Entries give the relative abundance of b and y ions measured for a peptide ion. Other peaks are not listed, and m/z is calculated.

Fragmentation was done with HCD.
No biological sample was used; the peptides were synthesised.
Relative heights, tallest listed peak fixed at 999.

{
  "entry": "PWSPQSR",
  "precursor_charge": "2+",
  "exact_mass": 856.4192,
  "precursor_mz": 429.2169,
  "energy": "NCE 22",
  "data": [[175.119, 19, "y1"], [262.151, 4, "y2"], [284.139, 500, "b2"], [287.651, 6, "y5^2"], [371.171, 169, "b3"], [380.690, 23, "y6^2"], [487.262, 298, "y4"], [574.294, 999, "y5"], [760.374, 330, "y6"]]
}

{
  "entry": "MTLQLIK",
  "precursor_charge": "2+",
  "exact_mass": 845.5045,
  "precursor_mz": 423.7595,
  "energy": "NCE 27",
  "data": [[147.113, 159, "y1"], [233.095, 216, "b2"], [260.197, 101, "y2"], [307.715, 28, "y5^2"], [346.180, 11, "b3"], [358.239, 16, "y6^2"], [373.281, 122, "y3"], [474.238, 27, "b4"], [501.340, 171, "y4"], [587.322, 29, "b5"], [614.424, 782, "y5"], [700.406, 5, "b6"], [715.471, 999, "y6"]]
}

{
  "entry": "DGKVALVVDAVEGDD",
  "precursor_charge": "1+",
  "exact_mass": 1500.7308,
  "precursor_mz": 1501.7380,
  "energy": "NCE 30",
  "data": [[301.151, 296, "b3"], [400.219, 429, "b4"], [471.256, 385, "b5"], [584.340, 999, "b6"], [683.409, 981, "b7"], [782.477, 597, "b8"], [897.504, 544, "b9"], [968.541, 592, "b10"], [1067.609, 307, "b11"]]
}

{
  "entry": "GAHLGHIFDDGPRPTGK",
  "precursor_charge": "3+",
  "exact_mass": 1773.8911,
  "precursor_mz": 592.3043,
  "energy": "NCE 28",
  "data": [[129.066, 109, "b2"], [147.113, 306, "y1"], [204.134, 108, "y2"], [266.125, 531, "b3"], [287.148, 87, "b6^2"], [343.690, 125, "b7^2"], [356.709, 999, "y7^2"], [379.209, 344, "b4"], [414.222, 422, "y8^2"], [417.224, 157, "b8^2"], [436.230, 116, "b5"], [532.251, 87, "b10^2"], [573.289, 381, "b6"], [601.812, 127, "y11^2"], [670.341, 229, "y12^2"], [686.373, 112, "b7"], [687.339, 124, "b13^2"], [698.852, 807, "y13^2"], [712.410, 222, "y7"], [755.394, 588, "y14^2"], [814.900, 166, "b16^2"], [823.924, 276, "y15^2"], [827.437, 146, "y8"], [942.464, 198, "y9"], [948.469, 169, "b9"], [1063.496, 169, "b10"], [1089.532, 205, "y10"]]
}

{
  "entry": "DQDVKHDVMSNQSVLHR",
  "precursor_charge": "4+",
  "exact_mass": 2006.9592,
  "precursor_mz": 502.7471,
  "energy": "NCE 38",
  "data": [[156.593, 66, "y2^2"], [175.119, 602, "y1"], [213.135, 90, "y3^2"], [244.093, 223, "b2"], [262.669, 13, "y4^2"], [312.178, 439, "y2"], [359.120, 173, "b3"], [419.688, 151, "b7^2"], [423.856, 14, "b11^3"], [425.262, 999, "y3"], [458.188, 15, "b4"], [469.222, 117, "b8^2"], [470.752, 10, "y8^2"], [524.330, 529, "y4"], [534.743, 61, "b9^2"], [536.272, 17, "y9^2"], [578.259, 77, "b10^2"], [611.362, 607, "y5"], [635.280, 76, "b11^2"], [699.309, 13, "b12^2"], [739.421, 101, "y6"], [838.369, 84, "b7"], [853.464, 49, "y7"], [937.437, 83, "b8"], [940.496, 73, "y8"], [1068.478, 35, "b9"], [1071.536, 16, "y9"]]
}

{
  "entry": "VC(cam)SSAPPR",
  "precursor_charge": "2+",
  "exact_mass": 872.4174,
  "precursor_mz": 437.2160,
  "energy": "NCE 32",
  "data": [[175.119, 190, "y1"], [260.106, 72, "b2"], [369.224, 249, "y3"], [387.682, 73, "y7^2"], [440.262, 83, "y4"], [527.294, 273, "y5"], [614.326, 999, "y6"], [774.356, 92, "y7"]]
}